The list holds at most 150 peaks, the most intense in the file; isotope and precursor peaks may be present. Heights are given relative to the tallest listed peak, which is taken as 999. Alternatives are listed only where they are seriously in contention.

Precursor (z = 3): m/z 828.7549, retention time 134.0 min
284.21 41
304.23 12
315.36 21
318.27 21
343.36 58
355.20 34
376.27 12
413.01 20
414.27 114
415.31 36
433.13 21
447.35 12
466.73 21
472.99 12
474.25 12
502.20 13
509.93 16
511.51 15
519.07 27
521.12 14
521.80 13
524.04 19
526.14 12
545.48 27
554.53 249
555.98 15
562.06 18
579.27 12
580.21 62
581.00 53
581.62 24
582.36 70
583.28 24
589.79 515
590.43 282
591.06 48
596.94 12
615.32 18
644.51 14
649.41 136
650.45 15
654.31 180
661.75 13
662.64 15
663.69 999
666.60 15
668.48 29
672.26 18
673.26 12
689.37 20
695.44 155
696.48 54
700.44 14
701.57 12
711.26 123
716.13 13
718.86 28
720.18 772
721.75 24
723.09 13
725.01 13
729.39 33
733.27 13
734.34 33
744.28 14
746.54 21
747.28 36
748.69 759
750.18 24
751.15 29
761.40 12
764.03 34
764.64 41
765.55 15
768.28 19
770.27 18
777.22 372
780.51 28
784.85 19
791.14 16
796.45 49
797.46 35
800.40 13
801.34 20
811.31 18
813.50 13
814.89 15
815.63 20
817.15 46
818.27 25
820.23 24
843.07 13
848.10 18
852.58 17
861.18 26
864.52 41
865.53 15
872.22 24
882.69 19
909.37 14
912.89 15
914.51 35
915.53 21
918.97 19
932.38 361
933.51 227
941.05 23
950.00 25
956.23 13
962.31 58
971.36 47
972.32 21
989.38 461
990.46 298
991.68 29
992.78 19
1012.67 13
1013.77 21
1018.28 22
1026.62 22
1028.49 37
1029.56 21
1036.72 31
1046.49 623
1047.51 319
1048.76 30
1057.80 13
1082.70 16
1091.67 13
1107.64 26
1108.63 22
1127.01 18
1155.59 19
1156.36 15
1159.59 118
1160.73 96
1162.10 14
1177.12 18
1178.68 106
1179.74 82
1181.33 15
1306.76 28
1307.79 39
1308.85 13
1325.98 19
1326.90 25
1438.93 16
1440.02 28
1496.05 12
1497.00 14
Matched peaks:
433.13,y3 +EER
649.41,y5 +SE
932.38,y8 +PAD
466.73,y8++
989.38,y9 +G
1046.49,y10 +G
1159.59,y11 +L
580.21,y11++
689.37,y13++ +AF
343.36,b1 +[TMT6plex]-L
414.27,b2 +A
582.36,b4 +PA
695.44,b5 +L
1036.72,b8 +EPD
1107.64,b9 +A
1178.68,b10 +A
589.79,b10++
663.69,b11++ +F
720.18,b12++ +L
748.69,b13++ +G
777.22,b14++ +G
1026.62,b19++
747.28,y6-NH3
971.36,y9-H2O
1028.49,y10-H2O
315.36,a1
554.53,b9++ or a4
711.26,b12-H2O++ or b12-NH3++
415.31,b2 isotope
583.28,b4 isotope
650.45,y5 isotope
696.48,b5 isotope
933.51,y8 isotope
972.32,y9-H2O isotope
990.46,y9 isotope
1029.56,y10-H2O isotope
1047.51,y10 isotope
1108.63,b9 isotope
1160.73,y11 isotope
1179.74,b10 isotope
Possible identities:
1. [TMT6plex]-LAPALEPDAAFLGGPADSEEER 0.99
Modified residues: a TMT 6/10/11-plex tag on the N-terminus; Monoisotopic mass: 2483.2383 Da; Intensity explained: 73%; Bonds covered: 13 of 21; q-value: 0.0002; Source protein: Cilia- and flagella-associated protein 61 (PAPYR_197, A0ABQ8UVQ4); Position in protein: 385-406; Observed mass: 2483.243 Da

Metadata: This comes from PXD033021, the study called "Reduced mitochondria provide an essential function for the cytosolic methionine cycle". Sample organism: Paratrimastix pyriformis. Peptides were produced with trypsin as the protease. The instrument in this experiment was Orbitrap Fusion; ions were fragmented by CID. Fragment masses are of low resolution, good to about 0.5 m/z.